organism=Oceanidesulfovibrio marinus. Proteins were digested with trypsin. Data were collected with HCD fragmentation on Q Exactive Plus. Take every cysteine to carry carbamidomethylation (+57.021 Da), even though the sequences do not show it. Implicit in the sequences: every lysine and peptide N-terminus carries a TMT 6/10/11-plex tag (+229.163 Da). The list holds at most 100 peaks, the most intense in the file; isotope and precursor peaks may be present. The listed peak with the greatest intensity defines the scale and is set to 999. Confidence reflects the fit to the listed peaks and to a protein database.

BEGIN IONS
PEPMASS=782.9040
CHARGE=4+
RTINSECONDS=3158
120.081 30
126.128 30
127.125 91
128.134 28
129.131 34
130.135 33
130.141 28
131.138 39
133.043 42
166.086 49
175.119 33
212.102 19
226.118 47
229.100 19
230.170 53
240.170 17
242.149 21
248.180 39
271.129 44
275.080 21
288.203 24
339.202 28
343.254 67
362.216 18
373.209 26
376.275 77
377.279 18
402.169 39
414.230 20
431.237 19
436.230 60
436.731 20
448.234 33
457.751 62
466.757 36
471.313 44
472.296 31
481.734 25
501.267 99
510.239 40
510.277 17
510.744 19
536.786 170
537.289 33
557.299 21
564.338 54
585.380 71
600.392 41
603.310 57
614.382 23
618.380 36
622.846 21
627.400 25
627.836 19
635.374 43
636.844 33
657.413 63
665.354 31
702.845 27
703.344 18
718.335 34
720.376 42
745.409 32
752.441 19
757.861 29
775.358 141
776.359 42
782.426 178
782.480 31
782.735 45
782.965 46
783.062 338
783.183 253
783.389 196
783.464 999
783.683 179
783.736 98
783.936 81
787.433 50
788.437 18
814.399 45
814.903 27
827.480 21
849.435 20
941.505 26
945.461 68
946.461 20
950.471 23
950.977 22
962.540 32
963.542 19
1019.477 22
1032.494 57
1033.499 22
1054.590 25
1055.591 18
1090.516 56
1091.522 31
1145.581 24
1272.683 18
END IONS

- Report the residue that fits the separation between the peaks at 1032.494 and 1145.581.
  Gap 113.087: leucine or isoleucine (L/I), residue mass 113.084.

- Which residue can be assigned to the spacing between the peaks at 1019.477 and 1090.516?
  Taking the difference yields 71.039, in agreement with alanine (A), residue mass 71.037.

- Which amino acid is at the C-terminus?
  Arginine, symbol R.

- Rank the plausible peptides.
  {"EIICCGGAINSPQLLQLSGIGN(deam)GEELR": 0.95}

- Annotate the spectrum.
  reporter 126.128
reporter 127.125
reporter 128.134
reporter 129.131
reporter 130.135
reporter 130.141
reporter 131.138
imm(C(cam)) 133.043
y1 175.119
tag ion 230.170
internal GAI 242.149
internal CGG 275.080
y2 288.203
internal PQL 339.202
b2 472.296
b3 585.380
y5 603.310
y6 718.335
b4 745.409
y7 775.358
y7 isotope 776.359
y9 945.461
y9 isotope 946.461
b7 1019.477
y10 1032.494
y10 isotope 1033.499
b8 1090.516
b8 isotope 1091.522
y11 1145.581

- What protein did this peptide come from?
  Choline dehydrogenase (betA, A0ABX6NM91), residues 250 to 276.

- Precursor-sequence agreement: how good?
  Since the calculated m/z is 782.9034, the error works out to +0.8 ppm.

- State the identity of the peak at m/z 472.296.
  m/z 472.296 = b2; the first 2 residues (EI), charge 1+.